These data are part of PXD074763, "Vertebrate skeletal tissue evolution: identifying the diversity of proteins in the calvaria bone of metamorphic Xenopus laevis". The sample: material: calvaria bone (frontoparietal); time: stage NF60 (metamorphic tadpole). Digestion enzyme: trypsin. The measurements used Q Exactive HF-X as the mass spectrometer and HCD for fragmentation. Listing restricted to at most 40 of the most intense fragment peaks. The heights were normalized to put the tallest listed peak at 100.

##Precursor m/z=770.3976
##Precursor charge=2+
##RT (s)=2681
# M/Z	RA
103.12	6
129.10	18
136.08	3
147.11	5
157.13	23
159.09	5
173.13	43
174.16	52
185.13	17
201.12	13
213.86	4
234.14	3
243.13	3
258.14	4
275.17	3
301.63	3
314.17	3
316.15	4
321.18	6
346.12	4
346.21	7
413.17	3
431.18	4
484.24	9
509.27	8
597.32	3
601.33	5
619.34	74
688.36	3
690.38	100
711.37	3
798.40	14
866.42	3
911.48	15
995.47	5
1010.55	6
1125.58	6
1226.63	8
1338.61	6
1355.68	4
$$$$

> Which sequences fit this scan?
ALETDVLSNIYSSK
Conf.: 99%

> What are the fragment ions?
  157.13 a2
  129.10 y1-H2O
  185.13 b2
  911.48 y8
  798.40 y7
  484.24 y4
  1226.63 y11
  1125.58 y10
  321.18 y3
  1010.55 y9
  147.11 y1
  1355.68 y12
  316.15 int. TDV
  346.12 int. ETD
  314.17 b3
  711.37 y6
  136.08 imm Y
  597.32 y5
  234.14 y2

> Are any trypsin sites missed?
The peptide contains none.

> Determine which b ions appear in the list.
b2 and b3.